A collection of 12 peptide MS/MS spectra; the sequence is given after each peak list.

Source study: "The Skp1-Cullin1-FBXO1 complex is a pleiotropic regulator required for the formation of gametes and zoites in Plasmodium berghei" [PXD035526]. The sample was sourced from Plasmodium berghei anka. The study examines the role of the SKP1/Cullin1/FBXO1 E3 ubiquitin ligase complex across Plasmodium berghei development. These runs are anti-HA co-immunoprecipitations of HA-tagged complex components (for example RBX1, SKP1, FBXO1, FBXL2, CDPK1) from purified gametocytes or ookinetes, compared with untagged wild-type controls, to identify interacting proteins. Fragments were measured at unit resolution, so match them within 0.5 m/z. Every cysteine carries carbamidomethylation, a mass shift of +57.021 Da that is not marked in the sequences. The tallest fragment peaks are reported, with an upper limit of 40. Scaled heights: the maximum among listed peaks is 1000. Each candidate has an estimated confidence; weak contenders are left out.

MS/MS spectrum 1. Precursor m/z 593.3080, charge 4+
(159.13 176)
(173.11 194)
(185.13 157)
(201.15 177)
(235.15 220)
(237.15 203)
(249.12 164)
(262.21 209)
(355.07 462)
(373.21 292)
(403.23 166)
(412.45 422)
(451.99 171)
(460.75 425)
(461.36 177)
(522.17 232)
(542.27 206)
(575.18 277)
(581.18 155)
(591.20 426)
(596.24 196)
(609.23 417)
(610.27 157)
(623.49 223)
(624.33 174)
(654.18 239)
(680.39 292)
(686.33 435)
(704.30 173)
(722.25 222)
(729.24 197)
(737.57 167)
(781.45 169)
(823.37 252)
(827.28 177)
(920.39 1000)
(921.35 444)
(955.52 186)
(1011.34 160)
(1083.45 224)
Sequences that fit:
1) VHN(deam)GISLSSDLYYPHSIIPTR (confidence 0.99)
Order not fixed by the main ion series: V1-H2, N3-I5, S9-D10, L11-Y12, S16-I18, P19-R21
Peak assignments: 237.15 is b2, 355.07 is y3-H2O, 373.21 is y3, 412.45 is y7^2, 460.75 is y8^2, 522.17 is b5, 542.27 is y9^2, 591.20 is b6-H2O or b16^3, 609.23 is b6, 610.27 is b6 iso1, 680.39 is y11^2, 686.33 is y6, 704.30 is b7-H2O, 722.25 is b7, 781.45 is y13^2, 823.37 is y7, 920.39 is y8, 921.35 is y8 iso1, 1011.34 is b10, 1083.45 is y9

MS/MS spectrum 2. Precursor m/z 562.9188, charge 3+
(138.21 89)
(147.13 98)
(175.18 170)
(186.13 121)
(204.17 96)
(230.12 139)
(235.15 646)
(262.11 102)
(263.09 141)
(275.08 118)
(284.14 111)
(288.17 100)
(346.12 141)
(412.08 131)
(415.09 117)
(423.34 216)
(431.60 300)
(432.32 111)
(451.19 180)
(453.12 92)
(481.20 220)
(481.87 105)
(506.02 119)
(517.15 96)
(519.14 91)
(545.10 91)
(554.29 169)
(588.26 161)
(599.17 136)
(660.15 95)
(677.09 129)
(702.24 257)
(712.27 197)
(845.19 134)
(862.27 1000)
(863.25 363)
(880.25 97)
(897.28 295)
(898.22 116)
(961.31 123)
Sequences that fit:
1) CNACGNIGQLNNSHK (confidence 0.99)
Order not fixed by the main ion series: C1-A3, G5-N6, G8-Q9
Peak assignments: 147.13 is y1, 186.13 is y3^2, 284.14 is y2, 346.12 is b3, 415.09 is b8-H2O^2, 506.02 is b4, 545.10 is b5-H2O or b10^2, 599.17 is y5, 660.15 is b6-NH3, 677.09 is b6, 702.24 is b13^2, 712.27 is y6, 897.28 is y8, 898.22 is y8 iso1

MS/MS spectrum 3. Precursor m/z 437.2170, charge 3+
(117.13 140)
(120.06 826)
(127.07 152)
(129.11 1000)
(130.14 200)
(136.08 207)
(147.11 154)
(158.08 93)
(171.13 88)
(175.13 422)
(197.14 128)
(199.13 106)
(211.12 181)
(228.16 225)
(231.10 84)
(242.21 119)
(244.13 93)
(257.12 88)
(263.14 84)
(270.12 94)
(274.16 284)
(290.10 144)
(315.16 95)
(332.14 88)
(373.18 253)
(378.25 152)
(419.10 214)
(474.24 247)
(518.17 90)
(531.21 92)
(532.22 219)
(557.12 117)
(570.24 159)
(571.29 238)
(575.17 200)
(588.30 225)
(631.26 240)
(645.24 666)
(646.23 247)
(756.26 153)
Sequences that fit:
1) KN(deam)DESFNTVVR (confidence 0.99)
Order not fixed by the main ion series: K1-N2, D3-S5
Peak assignments: 120.06 is immonium F, 158.08 is y1-NH3, 175.13 is y1, 244.13 is b2, 257.12 is y2-NH3, 274.16 is y2, 373.18 is y3, 419.10 is b7^2, 474.24 is y4, 571.29 is y5-NH3, 575.17 is b5, 588.30 is y5

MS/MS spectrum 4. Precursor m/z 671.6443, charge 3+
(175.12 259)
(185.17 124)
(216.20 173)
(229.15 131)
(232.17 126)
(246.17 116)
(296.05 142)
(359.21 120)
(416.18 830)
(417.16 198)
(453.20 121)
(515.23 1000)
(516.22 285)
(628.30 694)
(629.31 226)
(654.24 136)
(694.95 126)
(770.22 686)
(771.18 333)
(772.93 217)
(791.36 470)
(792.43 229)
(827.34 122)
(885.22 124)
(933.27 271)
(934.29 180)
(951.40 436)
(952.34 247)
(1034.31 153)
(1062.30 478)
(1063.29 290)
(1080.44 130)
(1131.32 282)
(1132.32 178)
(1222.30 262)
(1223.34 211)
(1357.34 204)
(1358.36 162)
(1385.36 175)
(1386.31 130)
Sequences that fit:
1) YRDGYDYECYLVGLAR (confidence 0.99)
Order not fixed by the main ion series: Y1-D6
Peak assignments: 175.12 is y1, 246.17 is y2, 359.21 is y3, 416.18 is y4, 417.16 is y4 iso1, 515.23 is y5, 516.22 is y5 iso1, 628.30 is y6, 629.31 is y6 iso1, 770.22 is b6, 771.18 is b6 iso1, 791.36 is y7, 792.43 is y7 iso1, 933.27 is b7, 934.29 is b7 iso1, 951.40 is y8, 952.34 is y8 iso1, 1062.30 is b8, 1063.29 is b8 iso1, 1080.44 is y9, 1222.30 is b9, 1223.34 is b9 iso1, 1385.36 is b10, 1386.31 is b10 iso1

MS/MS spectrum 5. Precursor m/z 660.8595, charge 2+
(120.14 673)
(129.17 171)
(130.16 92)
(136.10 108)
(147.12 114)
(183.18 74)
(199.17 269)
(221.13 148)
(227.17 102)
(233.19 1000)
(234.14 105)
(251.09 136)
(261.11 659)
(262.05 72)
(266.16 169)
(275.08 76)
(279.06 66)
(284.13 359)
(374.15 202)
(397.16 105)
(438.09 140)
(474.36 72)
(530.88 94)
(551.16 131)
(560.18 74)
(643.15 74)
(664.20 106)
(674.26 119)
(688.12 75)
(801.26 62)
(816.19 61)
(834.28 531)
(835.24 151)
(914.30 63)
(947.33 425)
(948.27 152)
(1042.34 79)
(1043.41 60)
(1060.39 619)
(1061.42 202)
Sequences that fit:
1) FILICNYIHK (confidence 0.99)
Order not fixed by the main ion series: F1-I2
Peak assignments: 136.10 is immonium Y, 147.12 is y1, 233.19 is a2, 261.11 is b2, 266.16 is y2-H2O, 284.13 is y2, 374.15 is b3, 397.16 is y3, 474.36 is y7^2, 530.88 is y8^2, 560.18 is y4, 674.26 is y5, 834.28 is y6, 835.24 is y6 iso1, 947.33 is y7, 948.27 is y7 iso1, 1060.39 is y8, 1061.42 is y8 iso1

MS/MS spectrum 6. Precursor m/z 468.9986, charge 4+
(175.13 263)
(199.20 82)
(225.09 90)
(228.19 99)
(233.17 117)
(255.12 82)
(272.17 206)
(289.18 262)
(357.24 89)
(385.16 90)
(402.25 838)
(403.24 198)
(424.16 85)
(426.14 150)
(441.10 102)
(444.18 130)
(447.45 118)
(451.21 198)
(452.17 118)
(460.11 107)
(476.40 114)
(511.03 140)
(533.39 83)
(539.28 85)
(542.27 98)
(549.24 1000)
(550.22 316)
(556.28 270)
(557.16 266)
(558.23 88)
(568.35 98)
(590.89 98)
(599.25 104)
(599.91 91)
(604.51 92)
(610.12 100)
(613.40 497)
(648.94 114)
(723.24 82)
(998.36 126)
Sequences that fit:
1) KVESIISHGCNVFINR (confidence 0.99)
Order not fixed by the main ion series: K1-V2, I5-G9
Peak assignments: 175.13 is y1, 228.19 is b2, 272.17 is y2-NH3, 289.18 is y2, 357.24 is b3, 402.25 is y3, 403.24 is y3 iso1, 426.14 is b4-H2O, 444.18 is b4, 476.40 is b9^2, 539.28 is b5-H2O, 549.24 is y4, 550.22 is y4 iso1, 556.28 is b10^2, 604.51 is b11-H2O^2, 613.40 is b11^2

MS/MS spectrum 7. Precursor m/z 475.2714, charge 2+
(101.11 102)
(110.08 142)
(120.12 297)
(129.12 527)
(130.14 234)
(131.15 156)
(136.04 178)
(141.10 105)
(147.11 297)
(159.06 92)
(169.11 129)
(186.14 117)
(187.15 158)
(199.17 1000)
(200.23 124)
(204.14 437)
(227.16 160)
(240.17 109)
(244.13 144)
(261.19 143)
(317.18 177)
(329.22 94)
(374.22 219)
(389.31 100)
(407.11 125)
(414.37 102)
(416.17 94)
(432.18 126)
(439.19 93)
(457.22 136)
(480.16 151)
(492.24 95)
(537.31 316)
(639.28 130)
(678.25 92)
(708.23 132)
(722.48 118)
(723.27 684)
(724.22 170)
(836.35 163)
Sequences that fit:
1) KIFEN(deam)LGK (confidence 0.99)
Order not fixed by the main ion series: K1-I2
Peak assignments: 101.11 is a1, 120.12 is immonium F, 129.12 is y1-H2O, 147.11 is y1, 186.14 is y2-H2O, 204.14 is y2, 317.18 is y3, 389.31 is b3, 432.18 is y4, 708.23 is y6

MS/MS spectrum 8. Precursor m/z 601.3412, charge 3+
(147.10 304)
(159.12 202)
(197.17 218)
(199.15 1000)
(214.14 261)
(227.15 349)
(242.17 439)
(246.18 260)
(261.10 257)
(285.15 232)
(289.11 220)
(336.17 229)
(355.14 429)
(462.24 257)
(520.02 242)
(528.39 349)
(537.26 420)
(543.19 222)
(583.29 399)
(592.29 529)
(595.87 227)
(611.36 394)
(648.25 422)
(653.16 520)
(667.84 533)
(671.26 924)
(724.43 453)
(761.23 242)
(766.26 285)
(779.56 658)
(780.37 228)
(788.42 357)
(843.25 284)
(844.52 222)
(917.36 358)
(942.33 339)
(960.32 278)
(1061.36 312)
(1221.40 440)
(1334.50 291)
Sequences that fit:
1) ILQLLCTSQKEEIVK (confidence 0.99)
Order not fixed by the main ion series: S8-I13
Peak assignments: 147.10 is y1, 199.15 is a2, 227.15 is b2, 246.18 is y2, 355.14 is b3, 520.02 is b9-H2O^2 or y13-H2O^3, 611.36 is y10^2, 667.84 is y11^2, 724.43 is y12^2, 788.42 is y13^2, 844.52 is y14^2, 960.32 is y8, 1061.36 is y9, 1221.40 is y10, 1334.50 is y11

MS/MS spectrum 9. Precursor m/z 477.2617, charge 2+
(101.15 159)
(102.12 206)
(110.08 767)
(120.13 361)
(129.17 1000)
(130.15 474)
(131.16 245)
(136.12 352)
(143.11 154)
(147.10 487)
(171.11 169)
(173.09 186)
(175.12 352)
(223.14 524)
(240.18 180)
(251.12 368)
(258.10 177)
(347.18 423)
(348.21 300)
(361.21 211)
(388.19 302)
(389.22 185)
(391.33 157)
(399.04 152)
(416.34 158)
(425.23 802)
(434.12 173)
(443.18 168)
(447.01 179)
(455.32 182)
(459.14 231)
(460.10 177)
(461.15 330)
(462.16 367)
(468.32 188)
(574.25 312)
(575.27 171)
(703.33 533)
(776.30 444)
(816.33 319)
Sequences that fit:
1) HLQLN(deam)ATR (confidence 0.98)
Order not fixed by the main ion series: A6-T7
Peak assignments: 175.12 is y1, 223.14 is a2, 251.12 is b2, 258.10 is y2-H2O, 347.18 is y3, 361.21 is b3-H2O, 462.16 is y4, 468.32 is precursor-H2O^2, 575.27 is y5, 703.33 is y6, 816.33 is y7

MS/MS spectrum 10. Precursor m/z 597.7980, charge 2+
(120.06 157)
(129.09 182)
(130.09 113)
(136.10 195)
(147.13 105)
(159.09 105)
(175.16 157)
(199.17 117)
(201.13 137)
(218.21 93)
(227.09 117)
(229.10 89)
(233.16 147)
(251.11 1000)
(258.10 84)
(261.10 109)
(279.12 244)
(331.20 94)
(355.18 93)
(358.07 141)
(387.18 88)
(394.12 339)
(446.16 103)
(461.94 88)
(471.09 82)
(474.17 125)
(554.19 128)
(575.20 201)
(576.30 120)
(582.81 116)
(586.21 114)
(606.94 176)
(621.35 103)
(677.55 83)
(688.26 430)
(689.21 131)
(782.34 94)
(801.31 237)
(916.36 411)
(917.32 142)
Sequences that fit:
1) DYDILEN(deam)LAK (confidence 0.85)
2) DYDILEDLAK (confidence 0.15)
Order not fixed by the main ion series: D1-Y2
Peak assignments for the first candidate: 129.09 is y1-H2O, 136.10 is immonium Y, 147.13 is y1, 218.21 is y2, 251.11 is a2, 261.10 is b2-H2O, 279.12 is b2, 331.20 is y3, 394.12 is b3, 446.16 is y4, 575.20 is y5, 688.26 is y6, 689.21 is y6 iso1, 801.31 is y7, 916.36 is y8, 917.32 is y8 iso1

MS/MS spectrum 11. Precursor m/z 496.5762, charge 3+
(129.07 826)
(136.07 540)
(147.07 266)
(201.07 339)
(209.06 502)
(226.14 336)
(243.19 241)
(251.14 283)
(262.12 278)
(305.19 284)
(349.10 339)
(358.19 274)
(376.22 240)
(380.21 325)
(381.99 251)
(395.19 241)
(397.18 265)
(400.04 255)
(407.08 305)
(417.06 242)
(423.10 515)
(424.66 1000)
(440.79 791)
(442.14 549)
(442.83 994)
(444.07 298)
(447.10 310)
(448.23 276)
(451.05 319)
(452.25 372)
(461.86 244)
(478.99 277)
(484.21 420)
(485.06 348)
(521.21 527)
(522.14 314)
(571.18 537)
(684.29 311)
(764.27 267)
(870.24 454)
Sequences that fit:
1) NKDYPN(deam)AIEHASK (confidence 0.99)
Order not fixed by the main ion series: N1-K2, D3-Y4, N6-A7, A11-S12
Peak assignments: 129.07 is y1-H2O, 136.07 is immonium Y, 147.07 is y1, 243.19 is b2, 305.19 is y3, 358.19 is b3 or b6-H2O^2, 395.19 is b10^3, 442.14 is y4, 484.21 is y9^2, 521.21 is b4, 571.18 is y5, 684.29 is y6, 870.24 is y8

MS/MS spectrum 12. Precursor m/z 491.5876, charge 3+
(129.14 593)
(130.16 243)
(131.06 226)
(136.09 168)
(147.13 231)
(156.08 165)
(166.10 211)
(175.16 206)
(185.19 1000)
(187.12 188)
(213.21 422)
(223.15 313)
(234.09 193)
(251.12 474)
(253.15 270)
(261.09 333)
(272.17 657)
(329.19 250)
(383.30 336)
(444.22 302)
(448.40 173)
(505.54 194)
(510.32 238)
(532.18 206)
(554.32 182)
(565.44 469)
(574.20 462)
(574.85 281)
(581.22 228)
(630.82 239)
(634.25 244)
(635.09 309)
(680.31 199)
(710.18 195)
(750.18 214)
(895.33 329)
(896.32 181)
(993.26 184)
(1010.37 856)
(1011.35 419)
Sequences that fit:
1) IVLHN(deam)SEFRDNK (confidence 0.98)
Order not fixed by the main ion series: S6-F8, R9-D10
Peak assignments: 129.14 is y1-H2O, 147.13 is y1, 185.19 is a2, 213.21 is b2, 261.09 is y2, 383.30 is y9^3, 448.40 is y7^2, 505.54 is y8^2, 532.18 is y4, 574.20 is y9^2, 630.82 is y10^2, 680.31 is y11^2, 895.33 is y7, 896.32 is y7 iso1, 1010.37 is y8, 1011.35 is y8 iso1